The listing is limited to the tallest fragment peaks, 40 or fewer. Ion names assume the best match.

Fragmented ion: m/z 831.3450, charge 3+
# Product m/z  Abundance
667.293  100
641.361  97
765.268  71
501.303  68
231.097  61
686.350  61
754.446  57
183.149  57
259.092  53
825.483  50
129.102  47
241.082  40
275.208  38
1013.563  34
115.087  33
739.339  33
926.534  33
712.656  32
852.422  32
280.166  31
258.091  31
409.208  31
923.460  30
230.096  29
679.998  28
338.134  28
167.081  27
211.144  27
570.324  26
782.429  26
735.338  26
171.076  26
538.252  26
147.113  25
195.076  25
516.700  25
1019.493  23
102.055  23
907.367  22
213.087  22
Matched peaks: {"147.113": "y1", "275.208": "y2", "501.303": "y4", "739.339": "y6", "852.422": "y7", "923.460": "y8", "735.338": "y13 2+", "259.092": "b2", "765.268": "b6", "129.102": "y1-H2O", "570.324": "y5-H3PO4", "641.361": "y6-H3PO4", "754.446": "y7-H3PO4", "825.483": "y8-H3PO4", "926.534": "y9-H3PO4", "1013.563": "y10-H3PO4", "686.350": "y13-H3PO4 2+", "241.082": "b2-H2O", "338.134": "b3-H2O", "538.252": "b5-H3PO4", "667.293": "b6-H3PO4", "102.055": "a1", "231.097": "a2", "183.149": "int. PL-CO", "211.144": "int. PL", "230.096": "int. PC[Carbamidomethyl]-CO", "258.091": "int. PC[Carbamidomethyl]"}
Putative IDs:
  EEPLS[Phospho]EEEPC[Carbamidomethyl]TSTAIAS[Phospho]PEKK, high, 99%
Calculated monoisotopic mass: 2491.0114 Da; Precursor error: +0.7 ppm; Intensity explained: 77%; Backbone bonds with an ion: 9 of 20; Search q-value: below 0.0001; Protein match: Nucleolar protein 58 (NOP58, Q9Y2X3); Protein positions: 498-518; Species: Homo sapiens; Order taken from the database: P3-E6, P9-T13, A16-S17, P18-E19

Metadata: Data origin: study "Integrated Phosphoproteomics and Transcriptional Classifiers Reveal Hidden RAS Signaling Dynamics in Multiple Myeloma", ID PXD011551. Derived from Homo sapiens. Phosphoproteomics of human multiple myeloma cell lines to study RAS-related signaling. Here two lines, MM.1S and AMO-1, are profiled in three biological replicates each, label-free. Digestion was done with trypsin. MS2 spectra: HCD, acquired on Q Exactive Plus.